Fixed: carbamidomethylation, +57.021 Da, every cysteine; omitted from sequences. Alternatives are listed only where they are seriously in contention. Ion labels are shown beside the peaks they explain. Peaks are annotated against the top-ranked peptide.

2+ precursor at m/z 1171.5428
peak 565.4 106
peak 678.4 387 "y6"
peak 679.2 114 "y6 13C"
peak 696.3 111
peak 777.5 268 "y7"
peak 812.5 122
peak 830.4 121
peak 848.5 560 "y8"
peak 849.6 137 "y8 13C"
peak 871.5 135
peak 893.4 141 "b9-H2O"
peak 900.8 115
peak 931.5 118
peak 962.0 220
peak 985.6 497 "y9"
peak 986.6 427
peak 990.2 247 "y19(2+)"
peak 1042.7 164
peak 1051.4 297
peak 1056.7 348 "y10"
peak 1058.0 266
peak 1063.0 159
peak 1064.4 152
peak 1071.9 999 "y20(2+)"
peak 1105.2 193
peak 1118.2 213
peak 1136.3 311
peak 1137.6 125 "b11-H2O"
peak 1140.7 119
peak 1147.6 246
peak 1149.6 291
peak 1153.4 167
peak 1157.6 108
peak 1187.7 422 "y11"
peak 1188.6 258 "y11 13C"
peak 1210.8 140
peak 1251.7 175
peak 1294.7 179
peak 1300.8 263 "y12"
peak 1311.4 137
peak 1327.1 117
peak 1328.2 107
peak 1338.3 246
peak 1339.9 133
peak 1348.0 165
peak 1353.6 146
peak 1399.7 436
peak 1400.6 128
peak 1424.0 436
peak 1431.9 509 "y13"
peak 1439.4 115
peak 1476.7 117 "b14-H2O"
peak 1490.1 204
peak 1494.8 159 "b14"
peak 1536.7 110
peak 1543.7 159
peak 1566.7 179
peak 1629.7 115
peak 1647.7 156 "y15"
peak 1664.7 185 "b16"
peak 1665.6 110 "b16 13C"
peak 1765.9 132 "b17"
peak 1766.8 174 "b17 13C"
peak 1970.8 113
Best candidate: TVYGGGCSEMLMAHAVTMLASR
P(correct): 0.99
Close rivals: none
Elemental formula: C97H160N28O31S4 | Precursor error: +1.0 ppm | Intensity explained: 45% | Bonds covered: 12 of 21 | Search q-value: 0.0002 | Measured neutral mass: 2341.071 Da

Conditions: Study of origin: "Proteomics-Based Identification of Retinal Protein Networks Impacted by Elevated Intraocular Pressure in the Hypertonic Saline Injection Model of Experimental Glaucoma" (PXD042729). The sample was taken from Rattus norvegicus. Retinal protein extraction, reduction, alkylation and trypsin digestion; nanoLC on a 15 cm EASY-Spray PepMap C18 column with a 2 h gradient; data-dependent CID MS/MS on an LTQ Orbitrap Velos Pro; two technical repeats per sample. Recorded for this sample: strain: Brown Norway; material: retina; health: ocular hypertension; treatment: hypertonic saline episcleral vein injection; time: 3 weeks after ocular hypertension. Proteins were cut into peptides with trypsin. Which instrument? LTQ Orbitrap Velos. The fragment scans are low resolution (about ±0.5 m/z).